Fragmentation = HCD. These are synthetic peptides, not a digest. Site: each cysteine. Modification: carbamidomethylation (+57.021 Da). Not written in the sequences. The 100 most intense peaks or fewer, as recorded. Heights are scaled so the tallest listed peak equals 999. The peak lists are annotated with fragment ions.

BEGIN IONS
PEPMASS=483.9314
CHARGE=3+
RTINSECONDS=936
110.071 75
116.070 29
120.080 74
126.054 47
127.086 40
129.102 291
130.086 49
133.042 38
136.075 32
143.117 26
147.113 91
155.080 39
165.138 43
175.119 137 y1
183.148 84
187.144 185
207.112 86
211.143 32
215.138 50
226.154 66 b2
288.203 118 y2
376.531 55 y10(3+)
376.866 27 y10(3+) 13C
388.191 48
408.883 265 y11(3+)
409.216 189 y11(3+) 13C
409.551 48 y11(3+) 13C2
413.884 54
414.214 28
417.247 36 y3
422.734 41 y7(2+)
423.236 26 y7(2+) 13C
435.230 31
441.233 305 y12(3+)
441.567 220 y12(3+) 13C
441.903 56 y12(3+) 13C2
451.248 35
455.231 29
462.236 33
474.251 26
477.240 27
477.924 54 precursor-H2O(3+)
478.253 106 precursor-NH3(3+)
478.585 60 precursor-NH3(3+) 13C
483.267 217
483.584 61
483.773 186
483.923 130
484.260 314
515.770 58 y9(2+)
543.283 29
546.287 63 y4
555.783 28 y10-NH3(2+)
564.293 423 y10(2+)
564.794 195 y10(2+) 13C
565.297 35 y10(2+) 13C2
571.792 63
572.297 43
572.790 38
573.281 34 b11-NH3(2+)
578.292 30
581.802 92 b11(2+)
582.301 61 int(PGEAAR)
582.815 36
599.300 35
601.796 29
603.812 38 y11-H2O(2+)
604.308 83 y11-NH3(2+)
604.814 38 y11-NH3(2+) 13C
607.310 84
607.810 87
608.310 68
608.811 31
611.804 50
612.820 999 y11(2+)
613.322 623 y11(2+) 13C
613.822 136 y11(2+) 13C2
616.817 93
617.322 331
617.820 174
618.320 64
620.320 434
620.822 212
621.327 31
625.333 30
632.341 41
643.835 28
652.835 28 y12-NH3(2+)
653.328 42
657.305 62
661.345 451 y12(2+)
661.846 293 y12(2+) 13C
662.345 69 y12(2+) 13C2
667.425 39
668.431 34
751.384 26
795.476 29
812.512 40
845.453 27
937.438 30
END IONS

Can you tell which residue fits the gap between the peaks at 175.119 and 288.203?
The gap is 113.084, which matches leucine or isoleucine (L/I), residue mass 113.084.

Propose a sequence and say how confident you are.
KPPPGEAAREELR (almost certain)